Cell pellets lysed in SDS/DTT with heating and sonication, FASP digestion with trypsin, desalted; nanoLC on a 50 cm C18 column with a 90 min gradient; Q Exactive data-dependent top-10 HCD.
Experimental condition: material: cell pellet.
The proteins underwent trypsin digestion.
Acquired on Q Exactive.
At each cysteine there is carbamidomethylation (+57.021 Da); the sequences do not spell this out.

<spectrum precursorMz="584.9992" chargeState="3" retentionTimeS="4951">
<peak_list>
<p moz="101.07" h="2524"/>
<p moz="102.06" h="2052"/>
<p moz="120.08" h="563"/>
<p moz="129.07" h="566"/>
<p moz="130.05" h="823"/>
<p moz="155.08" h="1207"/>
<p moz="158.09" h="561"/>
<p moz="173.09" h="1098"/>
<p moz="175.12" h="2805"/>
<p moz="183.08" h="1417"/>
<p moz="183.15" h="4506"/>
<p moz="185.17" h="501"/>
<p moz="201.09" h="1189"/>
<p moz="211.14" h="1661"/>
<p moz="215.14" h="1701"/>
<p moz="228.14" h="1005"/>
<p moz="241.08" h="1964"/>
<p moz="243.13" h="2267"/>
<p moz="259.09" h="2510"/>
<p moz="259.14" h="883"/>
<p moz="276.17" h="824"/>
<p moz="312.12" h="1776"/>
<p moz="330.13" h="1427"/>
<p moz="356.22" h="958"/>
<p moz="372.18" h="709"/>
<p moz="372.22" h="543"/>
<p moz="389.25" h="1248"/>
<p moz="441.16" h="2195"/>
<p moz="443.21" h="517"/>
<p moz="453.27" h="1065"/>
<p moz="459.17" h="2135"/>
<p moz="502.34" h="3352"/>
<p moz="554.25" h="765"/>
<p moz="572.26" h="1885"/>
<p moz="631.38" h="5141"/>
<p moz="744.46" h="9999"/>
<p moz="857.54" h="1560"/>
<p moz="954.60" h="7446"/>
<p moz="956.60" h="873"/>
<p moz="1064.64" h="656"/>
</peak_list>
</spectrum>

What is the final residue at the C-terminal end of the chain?
Arginine, R.

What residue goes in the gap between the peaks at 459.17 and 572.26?
The gap is 113.09, which matches leucine or isoleucine (L/I), residue mass 113.08.

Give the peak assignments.
101.07 (Imm-Q), 102.06 (a1), 158.09 (y1-NH3), 173.09 (a2), 175.12 (y1), 183.08 (b2-H2O), 183.15 (internal-PI-CO), 201.09 (b2), 211.14 (internal-PI), 215.14 (internal-LT), 228.14 (internal-VQ), 241.08 (internal-EE-H2O), 243.13 (internal-EI), 259.09 (internal-EE), 259.14 (y2-NH3), 276.17 (y2), 312.12 (b3-H2O), 330.13 (b3), 356.22 (internal-IIE), 372.18 (internal-EEI), 372.22 (y3-NH3), 389.25 (y3), 441.16 (b4-H2O), 443.21 (internal-AEEI), 453.27 (internal-PIIE), 459.17 (b4), 502.34 (y4), 554.25 (b5-H2O), 572.26 (b5), 631.38 (y5), 744.46 (y6), 857.54 (y7), 954.60 (y8)

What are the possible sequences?
EAEEIVQPIIEILTR
Assignment confidence: 0.99

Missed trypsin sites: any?
No, none.

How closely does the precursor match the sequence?
Theory gives m/z 584.9962; the error is then +5.0 ppm.

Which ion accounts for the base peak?
The ion y6 accounts for m/z 744.46: the last 6 residues (IEILTR), charge 1+.